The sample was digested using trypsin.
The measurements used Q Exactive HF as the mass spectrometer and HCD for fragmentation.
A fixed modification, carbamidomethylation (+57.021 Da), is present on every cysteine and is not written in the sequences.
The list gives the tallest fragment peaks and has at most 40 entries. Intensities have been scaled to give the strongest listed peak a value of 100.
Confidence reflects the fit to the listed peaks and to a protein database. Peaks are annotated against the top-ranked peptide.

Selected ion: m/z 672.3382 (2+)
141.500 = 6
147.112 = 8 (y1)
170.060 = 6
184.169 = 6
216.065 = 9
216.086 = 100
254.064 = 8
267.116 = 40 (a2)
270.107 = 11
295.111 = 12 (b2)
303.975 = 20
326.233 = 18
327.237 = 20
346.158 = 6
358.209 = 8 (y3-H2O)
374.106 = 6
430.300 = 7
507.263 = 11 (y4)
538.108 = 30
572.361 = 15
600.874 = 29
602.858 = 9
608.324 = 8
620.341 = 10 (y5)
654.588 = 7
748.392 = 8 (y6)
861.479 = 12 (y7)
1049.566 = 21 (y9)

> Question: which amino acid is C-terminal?
That is lysine (K).

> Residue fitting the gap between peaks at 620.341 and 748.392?
The match is glutamine (Q): gap 128.051, residue mass 128.059.

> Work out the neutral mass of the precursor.
Multiplying (m/z − 1.00728) by 2 gives a neutral mass of 1342.662 Da.

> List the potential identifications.
MYSTLQLMQTK
ID confidence: 0.99

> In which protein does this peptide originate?
Cyclic nucleotide-gated channel subunit alpha 1a (cnga1a, B8JHY6), residues 604 to 614.

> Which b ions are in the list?
b2.

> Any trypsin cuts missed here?
None were missed.